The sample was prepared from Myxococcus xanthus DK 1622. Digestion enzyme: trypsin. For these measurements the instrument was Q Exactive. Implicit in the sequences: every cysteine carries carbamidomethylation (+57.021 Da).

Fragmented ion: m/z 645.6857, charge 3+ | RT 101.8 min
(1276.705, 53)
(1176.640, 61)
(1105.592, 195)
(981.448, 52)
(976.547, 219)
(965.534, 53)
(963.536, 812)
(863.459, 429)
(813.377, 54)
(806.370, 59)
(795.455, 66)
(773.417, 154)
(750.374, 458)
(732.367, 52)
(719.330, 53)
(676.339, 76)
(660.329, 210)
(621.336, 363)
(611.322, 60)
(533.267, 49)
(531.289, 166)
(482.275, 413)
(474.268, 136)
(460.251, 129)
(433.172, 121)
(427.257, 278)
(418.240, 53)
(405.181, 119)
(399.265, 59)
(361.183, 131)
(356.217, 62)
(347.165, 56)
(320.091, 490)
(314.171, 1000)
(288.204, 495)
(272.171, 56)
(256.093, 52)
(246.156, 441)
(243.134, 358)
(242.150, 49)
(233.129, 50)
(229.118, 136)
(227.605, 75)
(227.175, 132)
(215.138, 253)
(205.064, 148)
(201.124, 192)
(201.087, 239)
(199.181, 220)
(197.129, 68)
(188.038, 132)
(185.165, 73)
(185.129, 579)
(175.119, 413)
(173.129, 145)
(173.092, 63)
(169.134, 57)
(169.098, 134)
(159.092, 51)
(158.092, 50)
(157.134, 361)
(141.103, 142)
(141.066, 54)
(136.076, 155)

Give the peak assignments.
int LEA at 314.171; y9 at 963.536; y2 at 288.204; b3 at 320.091; y9²⁺ at 482.275; y1 at 175.119; int LLEA at 427.257; b2 at 205.064; y4 at 474.268; b4 at 433.172; a4 at 405.181; y7 at 795.455; int LLE at 356.217; y5 at 611.322; b2-CH4SO at 141.066; y12 at 1276.705; b3-CH4SO at 256.093; y1-NH3 at 158.092

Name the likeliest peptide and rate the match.
GM(ox)DLLLEALPAALHADIR
Confidence: 99%